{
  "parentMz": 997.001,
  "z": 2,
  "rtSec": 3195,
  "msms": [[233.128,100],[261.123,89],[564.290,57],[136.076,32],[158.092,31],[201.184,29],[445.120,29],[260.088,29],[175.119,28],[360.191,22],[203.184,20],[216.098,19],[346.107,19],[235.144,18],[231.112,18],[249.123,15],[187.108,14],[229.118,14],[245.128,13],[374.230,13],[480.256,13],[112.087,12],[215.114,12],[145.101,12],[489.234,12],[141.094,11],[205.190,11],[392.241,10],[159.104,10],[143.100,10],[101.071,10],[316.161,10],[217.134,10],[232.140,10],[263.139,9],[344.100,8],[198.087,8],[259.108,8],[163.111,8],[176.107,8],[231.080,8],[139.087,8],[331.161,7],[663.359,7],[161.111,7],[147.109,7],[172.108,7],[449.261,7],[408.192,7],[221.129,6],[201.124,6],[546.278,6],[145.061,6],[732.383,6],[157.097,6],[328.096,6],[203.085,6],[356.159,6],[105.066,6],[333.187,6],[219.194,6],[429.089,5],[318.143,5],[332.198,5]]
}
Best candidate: [iTRAQ8plex]-SGDVSQFPYVEFTGR [99%]
Modified residues: an iTRAQ 8-plex tag on the N-terminus
Molecular formula: C83[13C]7H133N22[15N]O28
Bonds covered: 8 of 14
Protein match: Transmembrane protein 106B (Tmem106b, Q6AYA5)
Protein positions: 43-57
Precursor neutral mass: 1991.987 Da
Residues the ladder does not order: S5-E11
Fragment annotation: 564.290 b3 | 136.076 imm. Y | 158.092 y1-NH3 | 175.119 y1 | 360.191 int PYV | 480.256 y4 | 112.087 imm. R-NH3 | 215.114 y2-NH3 | 489.234 int PYVE | 392.241 b1 | 101.071 imm. Q | 316.161 y3-NH3 | 232.140 y2 | 663.359 b4 | 449.261 b2 | 408.192 int FPY | 546.278 b3-H2O | 732.383 b5-H2O | 333.187 y3

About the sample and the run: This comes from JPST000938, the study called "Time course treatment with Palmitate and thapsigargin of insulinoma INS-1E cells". Biological source: Rattus rattus. Experimental condition: material: INS-1E insulinoma cells; strain: INS-1E. Protease: trypsin. Mass spectrometer: LTQ Orbitrap Velos. Fragmentation method: HCD.